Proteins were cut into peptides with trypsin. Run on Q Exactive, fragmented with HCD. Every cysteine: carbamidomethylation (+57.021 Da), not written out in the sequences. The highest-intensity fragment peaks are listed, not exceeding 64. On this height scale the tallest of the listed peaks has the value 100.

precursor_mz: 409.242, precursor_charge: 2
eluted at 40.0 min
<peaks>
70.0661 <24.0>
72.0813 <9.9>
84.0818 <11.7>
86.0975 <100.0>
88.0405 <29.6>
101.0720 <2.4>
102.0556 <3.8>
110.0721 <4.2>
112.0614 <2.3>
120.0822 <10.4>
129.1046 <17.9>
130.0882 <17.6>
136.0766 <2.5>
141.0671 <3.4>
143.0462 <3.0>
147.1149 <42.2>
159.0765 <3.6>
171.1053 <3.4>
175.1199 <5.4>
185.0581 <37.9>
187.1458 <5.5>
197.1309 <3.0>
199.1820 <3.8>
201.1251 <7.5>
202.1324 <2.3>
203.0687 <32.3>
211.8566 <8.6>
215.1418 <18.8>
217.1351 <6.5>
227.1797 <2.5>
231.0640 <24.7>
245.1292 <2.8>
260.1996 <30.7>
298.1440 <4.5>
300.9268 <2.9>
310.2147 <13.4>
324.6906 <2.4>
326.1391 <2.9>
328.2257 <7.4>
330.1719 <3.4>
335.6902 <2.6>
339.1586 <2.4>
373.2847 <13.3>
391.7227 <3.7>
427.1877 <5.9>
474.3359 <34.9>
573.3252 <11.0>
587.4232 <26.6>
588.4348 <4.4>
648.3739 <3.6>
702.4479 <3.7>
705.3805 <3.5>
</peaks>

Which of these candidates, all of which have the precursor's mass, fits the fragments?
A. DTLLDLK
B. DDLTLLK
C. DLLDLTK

B

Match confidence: 99%
Labelled peaks:
ion	m/z
immonium K-NH3	84.0818
immonium L/I	86.0975
a1	88.0405
y1-H2O	129.1046
y1-NH3	130.0882
y1	147.1149
int LT-CO	187.1458
int LT-H2O	197.1309
int LL-CO	199.1820
a2	203.0687
int LT	215.1418
int LL	227.1797
b2	231.0640
y2	260.1996
int LTL-H2O	310.2147
b3-H2O	326.1391
int LTL	328.2257
int DLT	330.1719
y3	373.2847
b4-H2O	427.1877
y4	474.3359
y5	587.4232
y6	702.4479